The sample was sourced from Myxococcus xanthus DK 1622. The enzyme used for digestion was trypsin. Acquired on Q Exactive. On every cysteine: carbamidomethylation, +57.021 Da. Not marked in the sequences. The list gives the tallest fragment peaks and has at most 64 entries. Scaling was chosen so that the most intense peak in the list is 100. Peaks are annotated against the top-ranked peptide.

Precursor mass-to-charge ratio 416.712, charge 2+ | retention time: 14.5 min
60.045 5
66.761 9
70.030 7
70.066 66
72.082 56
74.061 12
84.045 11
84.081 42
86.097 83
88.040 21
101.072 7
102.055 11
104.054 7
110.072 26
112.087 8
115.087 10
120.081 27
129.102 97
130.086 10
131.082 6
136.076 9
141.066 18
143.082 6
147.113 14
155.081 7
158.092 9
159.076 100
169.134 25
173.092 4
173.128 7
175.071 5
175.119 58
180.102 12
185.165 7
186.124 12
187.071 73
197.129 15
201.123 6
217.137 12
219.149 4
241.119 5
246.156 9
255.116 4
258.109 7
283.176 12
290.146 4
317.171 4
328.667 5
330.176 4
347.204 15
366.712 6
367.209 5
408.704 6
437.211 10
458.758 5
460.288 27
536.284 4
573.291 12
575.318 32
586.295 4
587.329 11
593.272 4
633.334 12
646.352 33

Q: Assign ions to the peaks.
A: 175.119 y1 +R, 246.156 y2 +A, 347.204 y3 +T, 460.288 y4 +L, 575.318 y5 +D, 646.352 y6 +A, 187.071 b2 +DA, 258.109 b3 +A, 158.092 y1-NH3, 330.176 y3-NH3, 88.040 a1, 159.076 a2, 115.087 internal AA-CO, 143.082 internal AA, 155.081 internal TA-H2O, 173.092 internal TA, 74.061 immonium T, 86.097 immonium L/I, 112.087 immonium R-NH3

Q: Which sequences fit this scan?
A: DAADLTAR
Reliability: confident
Other candidates: none in contention